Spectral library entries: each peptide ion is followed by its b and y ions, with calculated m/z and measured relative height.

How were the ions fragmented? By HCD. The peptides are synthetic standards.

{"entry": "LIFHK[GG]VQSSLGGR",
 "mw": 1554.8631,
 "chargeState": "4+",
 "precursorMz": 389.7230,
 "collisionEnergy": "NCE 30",
 "MZ": [145.085, 175.119, 201.627, 227.175, 232.140, 289.162, 402.246, 489.278, 511.303, 576.310, 591.821, 753.441, 852.509, 980.568],
 "relInt": [2, 15, 4, 10, 7, 100, 32, 9, 3, 8, 2, 2, 2, 2],
 "ann": ["y3 2+", "y1", "y4 2+", "b2", "y2", "y3", "y4", "y5", "b4", "y6", "y10 2+", "b5", "b6", "b7"]}

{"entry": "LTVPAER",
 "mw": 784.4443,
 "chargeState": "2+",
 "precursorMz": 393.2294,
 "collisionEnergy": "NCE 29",
 "MZ": [175.119, 215.139, 236.629, 286.164, 304.162, 375.199, 472.251, 571.320, 672.367],
 "relInt": [12, 16, 26, 3, 1, 5, 100, 36, 21],
 "ann": ["y1", "b2", "y4 2+", "y5 2+", "y2", "y3", "y4", "y5", "y6"]}

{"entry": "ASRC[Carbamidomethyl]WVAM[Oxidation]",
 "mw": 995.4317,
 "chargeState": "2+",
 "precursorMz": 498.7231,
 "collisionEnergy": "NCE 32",
 "MZ": [166.053, 237.090, 315.178, 331.147, 336.159, 380.682, 475.208, 661.287, 760.356, 831.393, 838.370, 925.402],
 "relInt": [100, 78, 7, 5, 3, 3, 10, 43, 82, 57, 2, 1],
 "ann": ["y1", "y2", "b3", "b5 2+", "y3", "b6 2+", "b4", "b5", "b6", "b7", "y6", "y7"]}

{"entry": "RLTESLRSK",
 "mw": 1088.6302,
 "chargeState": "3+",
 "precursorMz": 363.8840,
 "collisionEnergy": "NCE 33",
 "MZ": [147.113, 252.169, 270.192, 295.685, 371.240, 390.246, 428.754, 500.283, 503.330, 587.315, 590.362, 719.405],
 "relInt": [69, 10, 98, 17, 100, 46, 28, 64, 51, 23, 81, 30],
 "ann": ["y1", "y4 2+", "b2", "y5 2+", "b3", "y3", "b7 2+", "b4", "y4", "b5", "y5", "y6"]}

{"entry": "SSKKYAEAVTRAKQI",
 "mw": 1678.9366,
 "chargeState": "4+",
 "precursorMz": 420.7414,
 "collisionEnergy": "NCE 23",
 "MZ": [132.102, 175.071, 417.235, 443.777, 474.268, 502.631, 508.298, 516.955, 531.642, 543.817, 710.899],
 "relInt": [33, 17, 50, 67, 83, 100, 67, 83, 67, 33, 50],
 "ann": ["y1", "b2", "y11 3+", "y8 2+", "b13 3+", "y13 3+", "y9 2+", "b14 3+", "y14 3+", "y10 2+", "b13 2+"]}

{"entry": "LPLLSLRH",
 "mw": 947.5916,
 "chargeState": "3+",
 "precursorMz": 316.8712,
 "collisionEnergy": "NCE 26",
 "MZ": [156.077, 211.144, 256.651, 312.178, 313.193, 324.228, 369.735, 418.261, 425.262, 512.294, 625.378, 738.462],
 "relInt": [15, 40, 2, 5, 12, 6, 15, 46, 8, 63, 100, 39],
 "ann": ["y1", "b2", "y4 2+", "y2", "y5 2+", "b3", "y6 2+", "y7 2+", "y3", "y4", "y5", "y6"]}

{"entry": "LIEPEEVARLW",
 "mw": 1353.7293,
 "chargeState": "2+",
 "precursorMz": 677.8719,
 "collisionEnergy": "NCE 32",
 "MZ": [205.097, 227.175, 318.181, 356.218, 474.282, 500.267, 545.319, 644.388, 773.430, 902.473, 999.526, 1128.568],
 "relInt": [11, 35, 6, 4, 7, 34, 19, 17, 25, 17, 100, 30],
 "ann": ["y1", "b2", "y2", "b3", "y3", "y8 2+", "y4", "y5", "y6", "y7", "y8", "y9"]}

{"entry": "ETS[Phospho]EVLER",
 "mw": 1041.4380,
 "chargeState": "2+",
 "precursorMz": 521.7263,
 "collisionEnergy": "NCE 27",
 "MZ": [175.119, 231.098, 304.162, 417.246, 457.205, 516.314, 645.357, 812.355],
 "relInt": [26, 7, 42, 100, 4, 59, 10, 12],
 "ann": ["y1", "b2", "y2", "y3", "y7 2+", "y4", "y5", "y6"]}

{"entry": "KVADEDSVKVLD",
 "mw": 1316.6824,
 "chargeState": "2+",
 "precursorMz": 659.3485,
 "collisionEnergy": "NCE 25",
 "MZ": [247.129, 414.235, 474.292, 536.288, 592.830, 844.405, 972.500, 1071.568, 1090.526],
 "relInt": [20, 10, 10, 100, 90, 40, 30, 10, 20],
 "ann": ["y2", "b4", "y4", "b10 2+", "b11 2+", "b8", "b9", "b10", "y10"]}

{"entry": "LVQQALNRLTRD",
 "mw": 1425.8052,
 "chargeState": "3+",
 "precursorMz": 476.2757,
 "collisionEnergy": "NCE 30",
 "MZ": [213.160, 387.714, 444.257, 479.775, 543.804, 607.834, 657.368],
 "relInt": [7, 4, 5, 11, 22, 100, 26],
 "ann": ["b2", "y6 2+", "y7 2+", "y8 2+", "y9 2+", "y10 2+", "y11 2+"]}

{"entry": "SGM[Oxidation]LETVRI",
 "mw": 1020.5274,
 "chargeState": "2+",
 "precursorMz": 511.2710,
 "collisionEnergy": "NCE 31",
 "MZ": [132.102, 145.061, 288.203, 292.096, 387.271, 405.180, 439.244, 445.724, 488.319, 534.223, 617.362, 730.446, 877.481, 890.440, 934.503],
 "relInt": [4, 4, 14, 45, 11, 4, 7, 3, 49, 2, 100, 100, 4, 3, 3],
 "ann": ["y1", "b2", "y2", "b3", "y3", "b4", "y7 2+", "b8 2+", "y4", "b5", "y5", "y6", "y7", "b8", "y8"]}

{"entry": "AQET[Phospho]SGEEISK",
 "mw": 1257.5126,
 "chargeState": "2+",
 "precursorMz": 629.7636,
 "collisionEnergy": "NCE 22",
 "MZ": [147.113, 200.103, 234.145, 329.146, 347.229, 476.271, 530.216, 594.245, 597.192, 605.314, 662.336, 749.368, 783.256, 912.298, 930.382, 1025.382, 1059.424, 1112.414],
 "relInt": [9, 98, 54, 35, 15, 11, 14, 26, 9, 5, 49, 29, 5, 8, 34, 21, 100, 5],
 "ann": ["y1", "b2", "y2", "b3", "y3", "y4", "y9 2+", "y10 2+", "b5", "y5", "y6", "y7", "b7", "b8", "y8", "b9", "y9", "b10"]}

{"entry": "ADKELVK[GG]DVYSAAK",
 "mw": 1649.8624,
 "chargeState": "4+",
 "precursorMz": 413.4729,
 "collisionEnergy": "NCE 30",
 "MZ": [145.097, 147.113, 187.071, 188.613, 218.150, 270.145, 289.187, 300.171, 315.166, 319.679, 376.219, 444.209, 449.753, 498.261, 507.267, 539.282, 547.796, 556.801, 557.293, 638.351, 656.361, 753.378, 898.499, 1013.526],
 "relInt": [1, 42, 6, 4, 42, 4, 28, 2, 6, 2, 100, 18, 5, 16, 14, 51, 4, 2, 40, 14, 25, 11, 6, 6],
 "ann": ["y3 2+", "y1", "b2", "y4 2+", "y2", "y5 2+", "y3", "b7 3+", "b3", "y6 2+", "y4", "b4", "b7 2+", "y8 2+", "b8 2+", "y5", "y9 2+", "b9 2+", "b5", "y6", "b6", "y7", "b7", "b8"]}